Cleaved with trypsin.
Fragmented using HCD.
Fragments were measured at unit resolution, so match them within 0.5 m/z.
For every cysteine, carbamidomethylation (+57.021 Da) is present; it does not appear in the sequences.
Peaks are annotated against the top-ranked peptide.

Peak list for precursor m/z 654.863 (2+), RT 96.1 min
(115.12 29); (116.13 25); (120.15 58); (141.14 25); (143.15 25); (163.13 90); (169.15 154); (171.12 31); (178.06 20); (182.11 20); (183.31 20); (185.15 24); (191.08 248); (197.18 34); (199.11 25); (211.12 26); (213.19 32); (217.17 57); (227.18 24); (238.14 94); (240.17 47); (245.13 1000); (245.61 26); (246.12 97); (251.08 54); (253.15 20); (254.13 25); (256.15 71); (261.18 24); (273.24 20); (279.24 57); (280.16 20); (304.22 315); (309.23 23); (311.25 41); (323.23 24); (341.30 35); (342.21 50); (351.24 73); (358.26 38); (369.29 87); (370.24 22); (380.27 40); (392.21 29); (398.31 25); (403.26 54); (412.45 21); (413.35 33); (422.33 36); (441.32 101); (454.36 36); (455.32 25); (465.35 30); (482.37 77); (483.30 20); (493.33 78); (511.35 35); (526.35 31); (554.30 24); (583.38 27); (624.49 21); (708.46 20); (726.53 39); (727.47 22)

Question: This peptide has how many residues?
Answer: Residues: 13.

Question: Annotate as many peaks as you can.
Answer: 245.13 is y2 +PE, 441.32 is y4 +PV, 143.15 is b2 +AA, 240.17 is b3 +P, 311.25 is b4 +A, 398.31 is b5 +S, 511.35 is b6 +I, 624.49 is b7 +L, 227.18 is y2-H2O, 380.27 is b5-H2O, 493.33 is b6-H2O, 115.12 is a2, 120.15 is immonium F

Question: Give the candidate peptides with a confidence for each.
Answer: AAPASILPFPVPE 99%